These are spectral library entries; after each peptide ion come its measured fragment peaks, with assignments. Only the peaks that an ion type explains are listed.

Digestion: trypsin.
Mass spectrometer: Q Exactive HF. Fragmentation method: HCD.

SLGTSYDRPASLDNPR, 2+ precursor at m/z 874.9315
136.076 ... 7 Y immonium
157.108 ... 4 y1-H2O+
173.128 ... 12 a2+
175.119 ... 41 y1+
201.123 ... 9 b2+
255.145 ... 19 y2-NH3+
258.145 ... 9 b3+
272.171 ... 22 y2+
369.186 ... 13 y3-NH3+
386.214 ... 100 y3+
501.242 ... 4 y4+
513.277 ... 61 y9++
616.304 ... 7 b12-NH3++
831.419 ... 4 y15++
852.427 ... 4 y8-NH3+
865.931 ... 27 precursor-H2O++
866.426 ... 36 precursor-NH3++
869.447 ... 30 y8+
880.412 ... 11 b8+
1123.550 ... 6 y10-NH3+
1363.650 ... 78 b13+
1373.632 ... 7 y12-NH3+
1477.701 ... 15 b14+
P(correct): 99%